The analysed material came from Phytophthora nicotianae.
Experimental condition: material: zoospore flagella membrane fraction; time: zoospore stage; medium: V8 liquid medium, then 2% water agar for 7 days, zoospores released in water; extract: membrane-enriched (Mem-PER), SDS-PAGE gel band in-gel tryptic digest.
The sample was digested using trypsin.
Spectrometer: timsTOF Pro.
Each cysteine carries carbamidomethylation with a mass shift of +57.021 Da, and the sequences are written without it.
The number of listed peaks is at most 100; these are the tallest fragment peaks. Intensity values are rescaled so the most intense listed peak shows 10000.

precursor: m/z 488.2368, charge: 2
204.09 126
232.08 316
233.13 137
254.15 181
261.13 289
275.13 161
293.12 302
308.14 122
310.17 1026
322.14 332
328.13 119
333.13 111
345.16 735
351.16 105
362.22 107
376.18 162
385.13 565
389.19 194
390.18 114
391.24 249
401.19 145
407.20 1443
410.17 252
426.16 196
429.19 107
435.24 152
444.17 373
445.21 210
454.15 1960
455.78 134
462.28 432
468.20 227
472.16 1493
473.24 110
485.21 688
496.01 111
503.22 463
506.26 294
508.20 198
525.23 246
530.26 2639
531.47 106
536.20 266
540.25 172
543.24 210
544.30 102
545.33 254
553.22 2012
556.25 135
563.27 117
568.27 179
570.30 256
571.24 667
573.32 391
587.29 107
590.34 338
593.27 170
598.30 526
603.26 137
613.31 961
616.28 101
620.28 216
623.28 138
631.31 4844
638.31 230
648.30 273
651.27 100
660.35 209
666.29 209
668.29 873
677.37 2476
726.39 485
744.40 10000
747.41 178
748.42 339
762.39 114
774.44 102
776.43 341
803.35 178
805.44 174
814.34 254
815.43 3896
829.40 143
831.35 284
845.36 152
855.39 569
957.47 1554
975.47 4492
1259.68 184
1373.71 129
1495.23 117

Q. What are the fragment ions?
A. [(232.08, "b2"), (310.17, "y2"), (345.16, "b3"), (473.24, "y3"), (485.21, "b5-H2O"), (503.22, "b5"), (530.26, "y4"), (631.31, "y5"), (666.29, "b6"), (726.39, "y6-H2O"), (744.40, "y6"), (815.43, "y7")]

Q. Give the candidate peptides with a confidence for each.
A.
* CALTGYYK [99%]

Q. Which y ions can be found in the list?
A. y2, y3, y4, y5, y6 and y7.

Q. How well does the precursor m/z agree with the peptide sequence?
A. The calculated m/z equals 488.2339; accordingly, the error equals +6.0 ppm.